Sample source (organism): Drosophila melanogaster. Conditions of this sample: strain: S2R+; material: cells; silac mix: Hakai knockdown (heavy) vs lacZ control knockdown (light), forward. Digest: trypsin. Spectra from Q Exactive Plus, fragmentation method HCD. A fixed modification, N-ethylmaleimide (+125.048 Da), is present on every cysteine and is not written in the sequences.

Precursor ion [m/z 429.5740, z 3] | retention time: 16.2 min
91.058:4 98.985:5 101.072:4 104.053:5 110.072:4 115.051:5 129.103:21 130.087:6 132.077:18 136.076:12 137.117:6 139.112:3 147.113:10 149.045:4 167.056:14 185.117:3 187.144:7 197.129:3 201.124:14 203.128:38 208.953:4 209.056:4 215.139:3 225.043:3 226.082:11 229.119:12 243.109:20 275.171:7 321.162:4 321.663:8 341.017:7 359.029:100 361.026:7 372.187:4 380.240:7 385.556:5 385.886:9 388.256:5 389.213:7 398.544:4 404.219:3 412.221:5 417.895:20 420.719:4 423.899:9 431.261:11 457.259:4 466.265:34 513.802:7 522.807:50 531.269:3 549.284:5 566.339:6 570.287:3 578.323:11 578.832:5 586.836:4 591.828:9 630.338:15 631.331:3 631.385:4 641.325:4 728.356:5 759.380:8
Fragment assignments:
imm. Q	101.072
y1-H2O	129.103
y1-NH3	130.087
y1	147.113
y2-NH3	201.124
b2-NH3	226.082
b2	243.109
y3	275.171
y7^2+	380.240
y4	388.256
p-NH3^3+	423.899
y9-H2O^2+	457.259
y9^2+	466.265
y10-H2O^2+	513.802
y10^2+	522.807
y11-NH3^2+	578.323
y11^2+	586.836
First choice: NQIGDKDKLGAK, confident, 99%
Formula: C54H95N17O19; Bonds covered: 7 of 11; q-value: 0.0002; Measured neutral mass: 1285.700 Da